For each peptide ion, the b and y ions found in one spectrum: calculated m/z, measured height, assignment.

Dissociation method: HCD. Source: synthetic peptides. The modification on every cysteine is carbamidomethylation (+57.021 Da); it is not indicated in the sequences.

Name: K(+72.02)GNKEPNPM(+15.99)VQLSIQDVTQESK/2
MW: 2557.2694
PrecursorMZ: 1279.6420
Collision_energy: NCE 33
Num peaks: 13
147.1128 28 y1
491.2460 22 y4
500.2827 50 b4
592.2937 68 y5
629.3253 100 b5
691.3621 32 y6
806.3890 20 y7
840.4210 72 b7
934.4476 17 y8
934.4645 17 b16++
1047.5317 21 y9
1134.5637 27 y10
1247.6478 75 y11

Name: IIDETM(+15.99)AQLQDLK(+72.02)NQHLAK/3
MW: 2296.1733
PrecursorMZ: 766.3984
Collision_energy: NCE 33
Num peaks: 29
147.1128 33 y1
218.1499 39 y2
227.1754 65 b2
331.2340 31 y3
342.2024 33 b3
455.7589 4 y7++
468.2929 48 y4
512.3009 8 y8++
569.8144 7 y9++
596.3515 18 y5
690.3857 14 y11++
710.3944 73 y6
719.3280 4 b6
754.4150 4 y12++
789.9335 18 y13++
790.3651 6 b7
863.4512 14 y14++
910.5105 75 y7
913.9751 15 y15++
918.4237 10 b8
1023.5945 46 y8
1031.5078 6 b9
1036.0099 25 y17++
1092.5519 16 y18++
1138.6215 100 y9
1266.6801 73 y10
1379.7642 78 y11
1507.8228 24 y12
1578.8599 24 y13

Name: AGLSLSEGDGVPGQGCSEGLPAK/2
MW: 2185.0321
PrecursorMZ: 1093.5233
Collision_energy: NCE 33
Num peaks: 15
147.1128 8 y1
242.1499 4 b3
315.2027 27 y3
329.1819 8 b4
485.3082 6 y5
658.3406 3 b7
918.4349 10 y9
986.4789 4 b11
1029.4940 4 y21++
1046.4935 4 y10
1103.5150 3 y11
1200.5677 100 y12
1356.6576 8 y14
1528.7061 8 y16
1744.7806 5 y18

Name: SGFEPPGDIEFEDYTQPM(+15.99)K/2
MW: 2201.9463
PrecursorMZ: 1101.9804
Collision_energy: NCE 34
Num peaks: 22
145.0608 2 b2
147.1128 11 y1
292.1292 24 b3
294.1482 13 y2
391.2010 100 y3
421.1718 6 b4
518.2245 2 b5
519.2595 3 y4
620.3073 4 y5
783.3705 7 y6
843.3718 6 y14++
891.8982 21 y15++
898.3975 4 y7
900.4098 4 b9
1027.4401 5 y8
1174.5085 6 y9
1176.5208 3 b11
1303.5511 6 y10
1416.6351 4 y11
1588.6836 4 y13
1685.7363 4 y14
1782.7891 4 y15

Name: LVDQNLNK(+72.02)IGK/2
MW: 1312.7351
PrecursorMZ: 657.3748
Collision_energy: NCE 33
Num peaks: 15
147.1128 19 y1
204.1343 45 y2
213.1598 38 b2
317.2183 26 y3
328.1867 11 b3
517.3344 22 y4
570.2882 8 b5
631.3774 38 y5
683.3723 4 b6
744.4614 23 y6
858.5043 40 y7
986.5629 16 y8
997.5313 6 b8
1101.5898 100 y9
1200.6583 6 y10